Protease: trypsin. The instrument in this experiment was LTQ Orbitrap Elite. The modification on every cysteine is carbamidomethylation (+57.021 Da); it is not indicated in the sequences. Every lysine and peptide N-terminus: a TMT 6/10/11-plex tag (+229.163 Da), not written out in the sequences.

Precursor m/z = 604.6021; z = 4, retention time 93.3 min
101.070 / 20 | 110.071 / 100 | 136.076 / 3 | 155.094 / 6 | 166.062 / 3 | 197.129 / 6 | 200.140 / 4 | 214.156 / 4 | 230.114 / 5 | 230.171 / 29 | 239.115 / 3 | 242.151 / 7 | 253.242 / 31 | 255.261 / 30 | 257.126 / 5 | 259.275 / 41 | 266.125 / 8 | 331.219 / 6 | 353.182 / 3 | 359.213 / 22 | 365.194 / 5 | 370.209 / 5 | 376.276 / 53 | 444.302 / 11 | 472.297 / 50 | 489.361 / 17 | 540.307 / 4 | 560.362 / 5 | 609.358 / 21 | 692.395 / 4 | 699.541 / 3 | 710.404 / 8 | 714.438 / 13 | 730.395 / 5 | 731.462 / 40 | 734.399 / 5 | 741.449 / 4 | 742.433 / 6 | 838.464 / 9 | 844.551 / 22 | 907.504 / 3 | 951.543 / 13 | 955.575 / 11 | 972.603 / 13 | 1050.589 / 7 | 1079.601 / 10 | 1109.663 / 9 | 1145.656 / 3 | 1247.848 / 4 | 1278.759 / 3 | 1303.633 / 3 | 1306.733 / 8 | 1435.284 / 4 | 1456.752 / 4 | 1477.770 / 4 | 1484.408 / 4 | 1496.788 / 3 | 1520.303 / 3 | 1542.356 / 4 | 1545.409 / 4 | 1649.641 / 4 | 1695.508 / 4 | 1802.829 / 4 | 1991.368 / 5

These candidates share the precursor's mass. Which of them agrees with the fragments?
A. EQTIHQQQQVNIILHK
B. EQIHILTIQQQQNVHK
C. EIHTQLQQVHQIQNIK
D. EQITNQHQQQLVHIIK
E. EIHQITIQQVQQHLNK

Answer: C
How many b and y ions match? 3 for A, 2 for B, 15 for C, 3 for D and 7 for E.

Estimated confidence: 99%
Peak assignments: 101.070 (immonium Q), 110.071 (immonium H), 214.156 (int. QL-CO), 230.114 (int. TQ), 230.171 (whole tag), 239.115 (int. HT), 242.151 (int. QL), 257.126 (int. QQ), 266.125 (int. HQ), 331.219 (a1), 359.213 (b1), 365.194 (int. QVH), 370.209 (int. QLQ), 376.276 (y1), 444.302 (a2), 472.297 (b2), 489.361 (y2), 540.307 (b7^2), 609.358 (b3), 692.395 (b4-H2O), 710.404 (b4), 714.438 (y4-NH3), 731.462 (y4), 838.464 (b5), 844.551 (y5), 951.543 (b6), 955.575 (y6-NH3), 972.603 (y6), 1079.601 (b7), 1109.663 (y7), 1306.733 (b9)